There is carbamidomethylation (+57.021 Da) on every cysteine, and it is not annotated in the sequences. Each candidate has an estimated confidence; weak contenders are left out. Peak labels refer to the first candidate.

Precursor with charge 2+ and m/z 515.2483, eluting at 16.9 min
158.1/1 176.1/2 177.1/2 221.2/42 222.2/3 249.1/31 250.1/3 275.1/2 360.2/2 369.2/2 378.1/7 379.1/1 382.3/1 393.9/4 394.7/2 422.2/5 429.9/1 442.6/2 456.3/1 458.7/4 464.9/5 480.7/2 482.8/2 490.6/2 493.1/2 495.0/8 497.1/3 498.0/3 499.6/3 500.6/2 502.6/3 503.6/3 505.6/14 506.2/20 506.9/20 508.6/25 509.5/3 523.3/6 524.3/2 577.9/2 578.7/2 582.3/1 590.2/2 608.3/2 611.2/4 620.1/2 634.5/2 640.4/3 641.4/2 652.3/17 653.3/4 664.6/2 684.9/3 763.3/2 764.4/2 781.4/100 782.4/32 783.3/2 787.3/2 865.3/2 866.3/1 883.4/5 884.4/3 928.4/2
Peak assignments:
422.2  y3 +FQK
523.3  y4 +T
652.3  y5 +E
781.4  y6 +E
464.9  y7²⁺ +F
249.1  b2 +TF
378.1  b3 +E
608.3  b5 +ET
883.4  b7 +FQ
763.3  y6-H2O
865.3  b7-H2O
221.2  a2
379.1  b3 isotope
524.3  y4 isotope
653.3  y5 isotope
782.4  y6 isotope
884.4  b7 isotope
Proposed peptides: {"TFEETFQK": "confident"}
Formula: C47H68N10O16
Calculated mass: 1028.4815 Da
Error: +0.6 ppm
Matched intensity: 60%
Bonds covered: 6 of 7
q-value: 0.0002
From protein: Carbamoyl-phosphate synthase [ammonia], mitochondrial (CPS1, A0A5F5PLR6)
Protein's organism: Equus caballus
Neutral mass: 1028.482 Da
Residues whose order the peaks leave open: F6-Q7

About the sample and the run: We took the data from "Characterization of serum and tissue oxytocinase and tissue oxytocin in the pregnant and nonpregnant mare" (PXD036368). The sample analysed here came from Equus caballus. Proteins were subjected to digestion with trypsin. Instrument of acquisition: Orbitrap Fusion. Low-resolution MS/MS; allow 0.5 m/z on fragment masses.